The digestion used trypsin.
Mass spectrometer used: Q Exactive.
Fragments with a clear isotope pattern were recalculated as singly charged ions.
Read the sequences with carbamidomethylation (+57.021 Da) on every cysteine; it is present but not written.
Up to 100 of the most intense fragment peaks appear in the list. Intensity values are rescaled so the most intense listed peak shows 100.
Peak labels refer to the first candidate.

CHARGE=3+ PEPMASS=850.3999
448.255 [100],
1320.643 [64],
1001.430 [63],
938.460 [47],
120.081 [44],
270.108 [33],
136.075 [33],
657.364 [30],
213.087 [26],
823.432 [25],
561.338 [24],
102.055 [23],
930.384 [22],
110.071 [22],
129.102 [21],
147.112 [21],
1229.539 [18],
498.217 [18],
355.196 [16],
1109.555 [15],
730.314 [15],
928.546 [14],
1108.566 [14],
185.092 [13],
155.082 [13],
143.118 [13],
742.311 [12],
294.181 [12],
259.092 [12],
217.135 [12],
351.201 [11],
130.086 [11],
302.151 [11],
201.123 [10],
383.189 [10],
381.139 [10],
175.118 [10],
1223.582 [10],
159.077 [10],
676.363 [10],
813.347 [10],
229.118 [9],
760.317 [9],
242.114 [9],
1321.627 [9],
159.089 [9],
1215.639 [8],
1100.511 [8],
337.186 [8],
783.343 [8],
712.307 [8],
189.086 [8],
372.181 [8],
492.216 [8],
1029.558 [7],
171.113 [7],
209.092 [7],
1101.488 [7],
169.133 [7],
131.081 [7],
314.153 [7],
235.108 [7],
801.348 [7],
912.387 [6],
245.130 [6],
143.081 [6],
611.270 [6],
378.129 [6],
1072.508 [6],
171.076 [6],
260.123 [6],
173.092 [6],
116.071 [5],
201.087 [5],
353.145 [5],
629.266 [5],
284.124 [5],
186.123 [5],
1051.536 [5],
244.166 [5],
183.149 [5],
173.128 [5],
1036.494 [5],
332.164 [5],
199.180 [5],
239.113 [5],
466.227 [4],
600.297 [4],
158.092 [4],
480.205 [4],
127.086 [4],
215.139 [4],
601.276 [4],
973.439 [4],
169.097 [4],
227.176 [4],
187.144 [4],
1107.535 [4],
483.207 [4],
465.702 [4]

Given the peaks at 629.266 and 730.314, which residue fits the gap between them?
Observed 101.048, residue mass 101.048, matched to threonine (T).

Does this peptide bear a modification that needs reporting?
The answer is no.

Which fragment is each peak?
102.055	imm. E
110.071	imm. H
120.081	imm. F
127.086	int. PG-CO
129.102	y1-H2O
130.086	y1-NH3
143.118	int. AV-CO
147.112	y1
155.082	int. PG
171.076	b2-H2O
171.113	int. AV
173.092	int. TA
185.092	int. PD-CO
189.086	b2
201.087	int. AE
201.123	int. VE-CO
213.087	int. PD
229.118	int. VE
239.113	int. TH
242.114	b3-H2O
260.123	b3
270.108	int. PDG
294.181	y2
302.151	int. PGF
351.201	y3
378.129	int. DFD
383.189	int. PDGL
448.255	y4
465.702	b9++
492.216	b5
498.217	int. PDGLD
561.338	y5
601.276	a6
629.266	b6
676.363	y6
712.307	b7-H2O
730.314	b7
783.343	b8-H2O
801.348	b8
823.432	y7
912.387	b9-H2O
938.460	y8
973.439	a10
1001.430	b10
1051.536	y9
1072.508	a11
1100.511	b11
1108.566	y10
1223.582	y11
1229.539	b12
1320.643	y12

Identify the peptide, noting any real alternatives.
STAMTHTAEAVEPDGLDFDLPGFK, 99%

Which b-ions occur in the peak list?
b2, b3, b5, b6, b7, b8, b9, b10, b11 and b12.